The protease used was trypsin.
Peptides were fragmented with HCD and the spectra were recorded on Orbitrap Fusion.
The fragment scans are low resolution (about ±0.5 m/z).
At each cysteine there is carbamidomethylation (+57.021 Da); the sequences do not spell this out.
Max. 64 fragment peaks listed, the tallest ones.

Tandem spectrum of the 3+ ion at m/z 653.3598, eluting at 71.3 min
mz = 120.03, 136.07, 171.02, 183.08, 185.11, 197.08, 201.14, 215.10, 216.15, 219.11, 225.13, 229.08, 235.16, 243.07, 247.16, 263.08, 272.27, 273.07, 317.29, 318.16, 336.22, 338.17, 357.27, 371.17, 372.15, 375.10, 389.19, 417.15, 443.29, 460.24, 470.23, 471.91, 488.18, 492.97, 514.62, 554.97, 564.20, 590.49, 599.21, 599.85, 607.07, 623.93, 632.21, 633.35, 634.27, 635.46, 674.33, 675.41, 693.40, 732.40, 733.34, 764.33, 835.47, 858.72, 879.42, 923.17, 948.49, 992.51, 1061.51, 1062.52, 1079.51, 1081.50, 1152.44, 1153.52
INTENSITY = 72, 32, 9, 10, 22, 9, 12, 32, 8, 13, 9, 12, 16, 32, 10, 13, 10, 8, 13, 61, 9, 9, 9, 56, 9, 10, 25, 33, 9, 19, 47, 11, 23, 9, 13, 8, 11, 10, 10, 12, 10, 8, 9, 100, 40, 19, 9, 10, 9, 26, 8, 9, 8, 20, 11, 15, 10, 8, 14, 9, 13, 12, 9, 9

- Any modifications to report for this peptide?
  Yes. To be listed: a heavy SILAC label on R17.

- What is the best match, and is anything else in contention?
  LELLSHIADSFVYVVSR[Label:13C(6)15N(4)]
Probability correct: 0.99

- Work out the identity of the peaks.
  [(120.03, "Imm-F"), (136.07, "Imm-Y"), (185.11, "y1"), (215.10, "a2"), (225.13, "b2-H2O"), (243.07, "b2"), (317.29, "y5^2"), (338.17, "b3-H2O"), (371.17, "y3"), (372.15, "y3 M+1"), (470.23, "y4"), (633.35, "y5"), (634.27, "y5 M+1"), (675.41, "b6-H2O"), (693.40, "b6"), (732.40, "y6"), (733.34, "y6 M+1"), (858.72, "y15^2"), (879.42, "y7"), (923.17, "y16^2"), (948.49, "y8-H2O"), (992.51, "b9"), (1061.51, "b10-H2O"), (1062.52, "b10-H2O M+1"), (1079.51, "b10"), (1081.50, "y9"), (1152.44, "y10")]

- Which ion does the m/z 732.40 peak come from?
  The ion observed at m/z 732.40 is y6. It represents the last 6 residues (VYVVSR), charge 1+.

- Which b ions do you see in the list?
  b2, b6, b9 and b10.